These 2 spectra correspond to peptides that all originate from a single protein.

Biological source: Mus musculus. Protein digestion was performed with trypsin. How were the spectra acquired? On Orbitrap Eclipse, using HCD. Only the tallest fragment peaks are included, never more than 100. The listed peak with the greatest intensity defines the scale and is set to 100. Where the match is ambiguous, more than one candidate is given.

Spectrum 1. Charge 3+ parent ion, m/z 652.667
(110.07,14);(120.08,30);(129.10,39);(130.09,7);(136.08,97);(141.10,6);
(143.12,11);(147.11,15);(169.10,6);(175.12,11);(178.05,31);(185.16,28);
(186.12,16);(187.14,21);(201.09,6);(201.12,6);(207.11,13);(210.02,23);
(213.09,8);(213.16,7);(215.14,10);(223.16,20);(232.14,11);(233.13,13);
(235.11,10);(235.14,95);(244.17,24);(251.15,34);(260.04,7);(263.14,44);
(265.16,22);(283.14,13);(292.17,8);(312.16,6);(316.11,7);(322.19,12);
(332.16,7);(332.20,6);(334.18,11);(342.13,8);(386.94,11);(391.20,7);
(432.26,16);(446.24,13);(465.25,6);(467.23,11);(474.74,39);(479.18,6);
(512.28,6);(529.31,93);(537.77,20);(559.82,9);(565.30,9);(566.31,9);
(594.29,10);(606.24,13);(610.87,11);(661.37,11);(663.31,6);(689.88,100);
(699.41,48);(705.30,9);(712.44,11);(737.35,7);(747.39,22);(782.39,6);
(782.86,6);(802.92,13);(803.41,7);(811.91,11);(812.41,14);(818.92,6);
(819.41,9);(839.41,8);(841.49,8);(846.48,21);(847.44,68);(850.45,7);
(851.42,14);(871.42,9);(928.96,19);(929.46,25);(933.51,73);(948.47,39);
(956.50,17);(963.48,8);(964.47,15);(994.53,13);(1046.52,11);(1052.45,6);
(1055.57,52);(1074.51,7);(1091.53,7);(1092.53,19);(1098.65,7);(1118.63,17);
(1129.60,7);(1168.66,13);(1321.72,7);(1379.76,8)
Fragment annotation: 689.88 [y12^2] | 136.08 [Imm-Y] | 235.14 [a2] | 529.31 [y5] | 933.51 [y9] | 847.44 [y15^2] | 699.41 [y7] | 263.14 [b2] | 120.08 [Imm-F] | 929.46 [y16^2 iso1] | 265.16 [y5^2] | 747.39 [y13^2] | 846.48 [y8] | 928.96 [y16^2] | 1118.63 [y10] | 432.26 [y4] | 812.41 [y14^2 iso1] | 207.11 [int YA-28] | 446.24 [int PYK[+57.0215]] | 334.18 [b3] | 232.14 [y2] | 811.91 [y14^2] | 175.12 [y1] | 235.11 [int YA] | 559.82 [y10^2] | 213.09 [int DP] | 342.13 [int EDP] | 316.11 [int AED] | 803.41 [y14-17^2] | 479.18 [int YAED] | 201.12 [int SI] | 512.28 [y5-17] | 201.09 [int AE]
Possible sequences: {"VYAEDPYK[+57.0215]SFGLPSIGR": "probable"}

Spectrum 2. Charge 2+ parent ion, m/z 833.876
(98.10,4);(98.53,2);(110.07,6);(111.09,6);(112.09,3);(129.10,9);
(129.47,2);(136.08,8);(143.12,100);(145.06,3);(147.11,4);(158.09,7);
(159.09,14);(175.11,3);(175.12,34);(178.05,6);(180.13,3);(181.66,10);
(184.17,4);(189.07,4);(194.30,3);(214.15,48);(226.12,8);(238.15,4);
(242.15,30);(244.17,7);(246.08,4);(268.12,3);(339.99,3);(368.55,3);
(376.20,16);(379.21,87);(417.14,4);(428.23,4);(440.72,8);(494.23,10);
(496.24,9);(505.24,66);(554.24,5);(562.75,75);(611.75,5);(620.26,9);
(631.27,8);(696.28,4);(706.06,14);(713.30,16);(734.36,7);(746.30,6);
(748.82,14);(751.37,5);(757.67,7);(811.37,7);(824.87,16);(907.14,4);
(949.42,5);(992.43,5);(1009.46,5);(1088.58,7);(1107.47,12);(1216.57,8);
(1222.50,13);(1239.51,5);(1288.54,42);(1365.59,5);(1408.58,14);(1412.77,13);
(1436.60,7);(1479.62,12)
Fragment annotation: 143.12 [a1] | 379.21 [y3] | 562.75 [y9^2] | 505.24 [y8^2] | 214.15 [a2] | 1288.54 [b10] | 175.12 [y1] | 242.15 [b2] | 824.87 [precursor-18^2] | 376.20 [y6^2] | 713.30 [y11^2] | 159.09 [Imm-W] | 1408.58 [y11-17] | 748.82 [y12^2] | 1222.50 [y10-17] | 1479.62 [y12-17] | 1107.47 [y9-17] | 494.23 [y4] | 496.24 [y8-18^2] | 620.26 [y10^2] | 440.72 [y7^2] | 158.09 [y1-17] | 734.36 [y6-17] | 992.43 [y8-17] | 1239.51 [y10] | 554.24 [y9-17^2] | 1009.46 [y8] | 611.75 [y10-17^2] | 751.37 [y6] | 428.23 [b3] | 417.14 [int WDD] | 112.09 [Imm-R-17]
Possible sequences: {"[+57.0215]-IAWDDEETRDGFR": "probable"}

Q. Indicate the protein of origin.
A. Propionyl-CoA carboxylase alpha chain, mitochondrial (Pcca, Q91ZA3).

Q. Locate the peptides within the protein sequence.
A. IAWDDEETRDGFR (227-239), VYAEDPYKSFGLPSIGR (396-412).

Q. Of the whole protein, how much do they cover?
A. Of 724 residues, they cover 30 (4%).